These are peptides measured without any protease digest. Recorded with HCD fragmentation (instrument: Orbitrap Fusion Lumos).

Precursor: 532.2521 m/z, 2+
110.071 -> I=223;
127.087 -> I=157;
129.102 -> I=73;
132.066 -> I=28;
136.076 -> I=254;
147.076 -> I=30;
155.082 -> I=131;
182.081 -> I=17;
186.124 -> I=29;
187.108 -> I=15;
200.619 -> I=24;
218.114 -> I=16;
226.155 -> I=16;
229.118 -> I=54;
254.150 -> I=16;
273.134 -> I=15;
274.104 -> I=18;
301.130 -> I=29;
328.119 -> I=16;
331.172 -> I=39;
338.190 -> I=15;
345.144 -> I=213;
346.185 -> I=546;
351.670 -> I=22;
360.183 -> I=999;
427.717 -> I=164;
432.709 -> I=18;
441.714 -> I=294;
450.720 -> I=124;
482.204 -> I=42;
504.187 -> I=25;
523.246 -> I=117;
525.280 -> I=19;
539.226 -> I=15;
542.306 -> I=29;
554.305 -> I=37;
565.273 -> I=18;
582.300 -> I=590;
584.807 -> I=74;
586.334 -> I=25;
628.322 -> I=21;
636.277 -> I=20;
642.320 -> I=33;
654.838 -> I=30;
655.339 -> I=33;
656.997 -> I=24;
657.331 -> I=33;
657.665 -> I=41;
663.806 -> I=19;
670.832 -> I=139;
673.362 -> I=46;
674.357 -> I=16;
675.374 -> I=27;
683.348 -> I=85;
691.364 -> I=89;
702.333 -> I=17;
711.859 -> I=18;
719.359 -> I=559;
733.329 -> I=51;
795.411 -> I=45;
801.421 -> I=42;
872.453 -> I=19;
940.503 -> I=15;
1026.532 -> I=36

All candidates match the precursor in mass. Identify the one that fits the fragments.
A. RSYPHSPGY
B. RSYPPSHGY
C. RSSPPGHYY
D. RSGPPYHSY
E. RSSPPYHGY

C (RSSPPGHYY). The matched b and y ions number 2 for A, 2 for B, 12 for C, 2 for D and 7 for E.

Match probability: 99%
Marked peaks: 360.183 is b7++, 582.300 is b6+, 719.359 is b7+, 441.714 is b8++, 136.076 is Y immonium, 110.071 is H immonium, 345.144 is y2+, 127.087 is int. PG-CO, 155.082 is int. PG, 523.246 is prec-H2O++, 691.364 is a7+, 733.329 is y6+, 482.204 is y3+, 331.172 is b3+, 554.305 is a6+, 301.130 is int. HY, 351.670 is b7-NH3++, 636.277 is y5+, 525.280 is b5+, 432.709 is b8-H2O++, 565.273 is b6-NH3+, 702.333 is b7-NH3+, 182.081 is y1+, 273.134 is int. HY-CO, 539.226 is y4+